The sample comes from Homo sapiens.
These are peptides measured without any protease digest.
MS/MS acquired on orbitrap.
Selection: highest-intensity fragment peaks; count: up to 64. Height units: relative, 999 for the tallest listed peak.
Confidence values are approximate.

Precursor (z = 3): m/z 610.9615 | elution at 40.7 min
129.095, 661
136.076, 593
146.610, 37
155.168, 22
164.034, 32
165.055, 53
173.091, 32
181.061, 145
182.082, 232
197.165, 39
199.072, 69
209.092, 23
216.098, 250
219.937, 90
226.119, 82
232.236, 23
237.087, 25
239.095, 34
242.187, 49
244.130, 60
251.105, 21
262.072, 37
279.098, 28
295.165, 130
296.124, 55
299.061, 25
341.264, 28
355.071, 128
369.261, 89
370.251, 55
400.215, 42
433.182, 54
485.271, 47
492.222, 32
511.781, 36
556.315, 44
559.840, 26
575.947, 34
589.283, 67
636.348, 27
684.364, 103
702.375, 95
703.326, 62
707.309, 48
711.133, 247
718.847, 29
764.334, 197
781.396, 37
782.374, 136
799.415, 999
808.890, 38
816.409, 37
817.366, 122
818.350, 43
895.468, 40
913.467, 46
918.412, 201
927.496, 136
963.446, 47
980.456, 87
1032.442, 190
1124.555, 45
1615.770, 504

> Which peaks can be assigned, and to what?
182.082 y1
296.124 y2
433.182 y3
589.283 y4
702.375 y5
799.415 y6
400.215 y6++
913.467 y7
1124.555 y10
1615.770 y14
216.098 b2
707.309 b6
764.334 b7
918.412 b9
1032.442 b10
279.098 y2-NH3
199.072 b2-NH3
492.222 int. GYRD
136.076 imm. Y

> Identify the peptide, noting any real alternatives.
SQGYRDGPGNPLRHNY, 0.99

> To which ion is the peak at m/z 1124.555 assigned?
The peak at m/z 1124.555 comes from y10, that is, the last 10 residues (GPGNPLRHNY), charge 1+.

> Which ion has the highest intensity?
m/z 799.415 is y6: the last 6 residues (PLRHNY), charge 1+.